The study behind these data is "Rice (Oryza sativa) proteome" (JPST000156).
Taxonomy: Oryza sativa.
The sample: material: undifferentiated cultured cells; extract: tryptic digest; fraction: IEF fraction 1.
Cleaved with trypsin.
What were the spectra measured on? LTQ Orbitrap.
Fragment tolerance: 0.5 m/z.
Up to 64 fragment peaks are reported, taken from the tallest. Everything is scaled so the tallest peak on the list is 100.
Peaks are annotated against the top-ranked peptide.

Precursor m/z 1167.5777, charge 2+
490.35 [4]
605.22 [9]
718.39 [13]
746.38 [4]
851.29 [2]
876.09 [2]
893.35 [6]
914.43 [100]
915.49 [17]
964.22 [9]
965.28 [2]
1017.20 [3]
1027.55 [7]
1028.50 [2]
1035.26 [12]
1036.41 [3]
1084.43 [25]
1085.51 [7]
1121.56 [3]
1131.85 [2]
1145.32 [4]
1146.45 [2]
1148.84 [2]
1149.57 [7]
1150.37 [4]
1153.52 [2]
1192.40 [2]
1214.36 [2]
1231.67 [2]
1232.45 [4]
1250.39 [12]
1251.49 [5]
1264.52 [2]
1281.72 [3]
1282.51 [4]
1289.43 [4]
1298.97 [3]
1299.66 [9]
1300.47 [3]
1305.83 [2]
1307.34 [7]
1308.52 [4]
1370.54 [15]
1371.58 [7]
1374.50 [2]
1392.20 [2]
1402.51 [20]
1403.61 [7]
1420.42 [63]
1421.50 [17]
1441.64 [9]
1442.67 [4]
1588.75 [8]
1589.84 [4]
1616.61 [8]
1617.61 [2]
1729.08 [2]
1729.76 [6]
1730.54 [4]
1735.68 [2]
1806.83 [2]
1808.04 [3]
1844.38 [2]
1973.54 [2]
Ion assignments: 490.35 is y4, 605.22 is y5, 914.43 is y8, 1027.55 is y9, 1084.43 is y10, 1299.66 is y12, 1370.54 is y13, 1441.64 is y14, 1588.75 is y15, 1735.68 is y16, 746.38 is b7, 893.35 is b8, 964.22 is b9, 1035.26 is b10, 1250.39 is b12, 1307.34 is b13, 1420.42 is b14, 1616.61 is b16, 1729.76 is b17, 1153.52 is y11-18, 1281.72 is y12-18, 1282.51 is y12-17, 1017.20 is b10-18, 1145.32 is b11-18, 1232.45 is b12-18, 1289.43 is b13-18, 1402.51 is b14-18, 718.39 is y6 or a7, 915.49 is y8 iso1, 965.28 is b9 iso1, 1028.50 is y9 iso1, 1036.41 is b10 iso1, 1085.51 is y10 iso1, 1251.49 is b12 iso1, 1300.47 is y12 iso1, 1308.52 is b13 iso1, 1371.58 is y13 iso1, 1421.50 is b14 iso1, 1442.67 is y14 iso1, 1589.84 is y15 iso1, 1617.61 is b16 iso1
Best candidate: LADIDAFFAAQSGLPVLDEEGR
Match probability: 99%
Modified residues: none
Explained intensity: 88%
Backbone bonds with an ion: 11 of 21
Protein: Os04g0136700 protein (Os04g0136700, Q7XRN1)
Position in protein: 119-140
Organism: Oryza sativa
Neutral mass: 2333.141 Da